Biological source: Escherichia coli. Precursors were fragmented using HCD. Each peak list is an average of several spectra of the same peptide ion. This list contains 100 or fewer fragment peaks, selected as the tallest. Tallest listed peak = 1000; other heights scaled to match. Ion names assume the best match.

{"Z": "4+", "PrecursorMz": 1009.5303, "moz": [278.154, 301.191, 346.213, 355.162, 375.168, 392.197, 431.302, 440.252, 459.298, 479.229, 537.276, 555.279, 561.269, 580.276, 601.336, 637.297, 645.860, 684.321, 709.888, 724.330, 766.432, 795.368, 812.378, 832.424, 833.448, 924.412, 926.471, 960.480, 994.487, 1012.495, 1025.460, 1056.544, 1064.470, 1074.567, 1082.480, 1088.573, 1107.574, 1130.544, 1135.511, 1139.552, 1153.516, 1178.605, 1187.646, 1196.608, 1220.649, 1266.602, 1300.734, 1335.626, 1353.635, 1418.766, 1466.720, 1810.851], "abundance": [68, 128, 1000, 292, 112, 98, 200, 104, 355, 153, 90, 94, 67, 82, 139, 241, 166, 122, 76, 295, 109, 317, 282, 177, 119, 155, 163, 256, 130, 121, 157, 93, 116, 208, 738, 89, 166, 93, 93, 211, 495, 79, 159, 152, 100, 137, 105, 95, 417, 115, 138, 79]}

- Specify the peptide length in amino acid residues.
  39 amino acid residues.

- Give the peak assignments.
  278.154 y2+; 392.197 y3+; 479.229 y4+; 580.276 y5+; 637.297 y6+; 724.330 y7+; 795.368 y8+; 924.412 y9+; 1025.460 y10+; 1082.480 y11+; 1153.516 y12+; 1266.602 y13+; 1353.635 y14+; 1466.720 y15+; 1810.851 y18+; 1139.552 y23++; 346.213 b3+; 459.298 b4+; 1418.766 b13+; 375.168 y3-NH3+; 1064.470 y11-H2O+; 1135.511 y12-H2O+; 1335.626 y14-H2O+; 1130.544 y23-H2O++; 1088.573 b10-H2O+; 431.302 a4+; 355.162 int. PAAD; 555.279 int. PAADLS; 561.269 int. PNYSV

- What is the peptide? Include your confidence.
  VVFIPNYSVSLAQLIIPAADLSEQISLAGTEASGTSNMK
Conf.: 99%

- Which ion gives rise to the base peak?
  The peak at m/z 346.213 is the ion b3+, which here means the first 3 residues (VVF), charge 1+.

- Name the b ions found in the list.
  b3, b4 and b13.

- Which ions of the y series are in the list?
  y2, y3, y4, y5, y6, y7, y8, y9, y10, y11, y12, y13, y14, y15, y18 and y23.

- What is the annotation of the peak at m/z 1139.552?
  Peak m/z 1139.552 -> y23++: the last 23 residues (PAADLSEQISLAGTEASGTSNMK), charge 2+.